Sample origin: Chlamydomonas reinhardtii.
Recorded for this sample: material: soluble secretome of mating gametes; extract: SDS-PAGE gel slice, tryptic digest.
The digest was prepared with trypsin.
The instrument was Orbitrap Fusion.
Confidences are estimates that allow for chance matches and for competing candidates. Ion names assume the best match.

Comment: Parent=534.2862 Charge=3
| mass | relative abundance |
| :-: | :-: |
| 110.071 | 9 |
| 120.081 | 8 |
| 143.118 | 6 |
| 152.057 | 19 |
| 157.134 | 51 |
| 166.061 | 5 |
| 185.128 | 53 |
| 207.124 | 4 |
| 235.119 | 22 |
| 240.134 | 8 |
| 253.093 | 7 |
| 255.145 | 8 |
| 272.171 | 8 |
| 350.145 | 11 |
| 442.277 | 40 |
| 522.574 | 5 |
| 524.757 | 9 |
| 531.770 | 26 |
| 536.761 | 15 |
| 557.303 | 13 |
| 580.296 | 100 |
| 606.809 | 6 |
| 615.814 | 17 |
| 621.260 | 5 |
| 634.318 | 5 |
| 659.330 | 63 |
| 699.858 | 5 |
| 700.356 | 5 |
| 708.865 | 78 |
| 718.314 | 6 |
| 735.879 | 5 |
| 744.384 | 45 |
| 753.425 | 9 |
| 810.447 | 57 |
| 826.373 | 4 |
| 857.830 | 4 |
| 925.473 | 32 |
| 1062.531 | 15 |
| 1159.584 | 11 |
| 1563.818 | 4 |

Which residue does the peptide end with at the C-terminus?
Residue: arginine (R).

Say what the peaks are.
272.171 (y2 +PR), 442.277 (y4 +GL), 557.303 (y5 +D), 753.425 (y7 +PV), 810.447 (y8 +G), 925.473 (y9 +D), 1062.531 (y10 +H), 531.770 (y10^2), 615.814 (y12^2 +AP), 659.330 (y13^2 +S), 708.865 (y14^2 +V), 744.384 (y15^2 +A), 185.128 (b2 +LA), 1159.584 (b12), 580.296 (b12^2), 255.145 (y2-NH3), 606.809 (y12-H2O^2), 699.858 (y14-H2O^2), 700.356 (y14-NH3^2), 157.134 (a2), 207.124 (internal PH-CO), 235.119 (internal PH), 253.093 (internal HD), 350.145 (internal PHD), 110.071 (H immonium)

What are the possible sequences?
LAVSAPHDGPVDGLPR
Match confidence: 99%

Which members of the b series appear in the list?
b2 and b12.